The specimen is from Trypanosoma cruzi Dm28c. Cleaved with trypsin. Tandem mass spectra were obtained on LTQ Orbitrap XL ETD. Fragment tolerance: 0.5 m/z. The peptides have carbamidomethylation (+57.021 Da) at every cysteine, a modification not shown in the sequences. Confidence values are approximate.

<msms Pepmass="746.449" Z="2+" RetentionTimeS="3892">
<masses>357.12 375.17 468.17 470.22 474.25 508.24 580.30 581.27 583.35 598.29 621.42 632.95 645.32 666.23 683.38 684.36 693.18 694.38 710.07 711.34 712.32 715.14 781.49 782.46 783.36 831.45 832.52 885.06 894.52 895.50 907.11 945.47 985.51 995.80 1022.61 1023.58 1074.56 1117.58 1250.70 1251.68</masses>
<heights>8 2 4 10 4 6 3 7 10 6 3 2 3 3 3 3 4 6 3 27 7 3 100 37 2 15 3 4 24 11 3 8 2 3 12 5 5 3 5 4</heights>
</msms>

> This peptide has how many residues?
It has 13 residues.

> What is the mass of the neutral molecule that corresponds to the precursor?
By the relation M = (m/z − 1.00728) × 2, M is 1490.883 Da.

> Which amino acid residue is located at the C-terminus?
R, arginine.

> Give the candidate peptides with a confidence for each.
* LQDLQLPPLVLSR (0.99)

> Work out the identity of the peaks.
357.12 is b3; 375.17 is y3; 470.22 is b4; 474.25 is y4; 580.30 is b5-H2O; 581.27 is b5-NH3; 598.29 is b5; 683.38 is a6; 684.36 is y6; 694.38 is b6-NH3; 711.34 is b6; 712.32 is b6 13C; 781.49 is y7; 782.46 is y7 13C; 894.52 is y8; 895.50 is y8 13C; 1022.61 is y9; 1023.58 is y9 13C; 1117.58 is b10; 1250.70 is y11; 1251.68 is y11 13C

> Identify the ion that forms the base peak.
The peak at m/z 781.49 is assigned to y7, which represents the last 7 residues (PPLVLSR), charge 1+.

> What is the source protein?
Uncharacterized protein (TCDM_09798, V5BDQ3), residues 136 to 148.

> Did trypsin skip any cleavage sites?
No missed sites.

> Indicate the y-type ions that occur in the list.
y3, y4, y6, y7, y8, y9 and y11.